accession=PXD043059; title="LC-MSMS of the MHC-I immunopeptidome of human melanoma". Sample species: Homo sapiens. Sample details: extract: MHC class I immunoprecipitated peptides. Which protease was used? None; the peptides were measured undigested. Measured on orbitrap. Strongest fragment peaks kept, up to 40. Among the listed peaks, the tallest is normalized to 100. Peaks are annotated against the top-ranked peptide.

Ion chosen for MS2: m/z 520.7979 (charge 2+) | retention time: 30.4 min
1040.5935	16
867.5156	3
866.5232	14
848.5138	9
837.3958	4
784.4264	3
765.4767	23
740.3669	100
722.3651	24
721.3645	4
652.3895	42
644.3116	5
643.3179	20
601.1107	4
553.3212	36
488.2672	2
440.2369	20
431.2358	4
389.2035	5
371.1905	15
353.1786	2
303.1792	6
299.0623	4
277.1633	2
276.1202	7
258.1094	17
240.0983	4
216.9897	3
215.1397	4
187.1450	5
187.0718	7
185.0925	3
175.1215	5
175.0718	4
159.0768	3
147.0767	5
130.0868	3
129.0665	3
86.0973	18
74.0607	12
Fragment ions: 74.0607 imm(T); 86.0973 imm(L/I); 147.0767 a2; 175.0718 b2; 175.1215 y1; 187.1450 int TL-CO; 215.1397 int TL; 258.1094 b3-H2O; 276.1202 b3; 277.1633 y4(2+); 303.1792 y2; 371.1905 b4-H2O; 389.2035 b4; 440.2369 y3; 488.2672 b5; 553.3212 y4; 652.3895 y5; 765.4767 y6; 848.5138 y7-H2O; 866.5232 y7; 1040.5935 p
Ranking:
1) SSTLVIHQR (prob. 0.99)
Mods: none
Chemical formula: C44H77N15O14
Calculated monoisotopic mass: 1039.5774 Da
Precursor mass error: +3.7 ppm
Share of listed intensity explained: 57%
Backbone bonds with an ion: 7 of 8
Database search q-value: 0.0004
Protein: Zinc finger protein 572 (ZNF572, Q7Z3I7)
Protein positions: 424-432
Protein's organism: Homo sapiens
Stretches of unproven order: none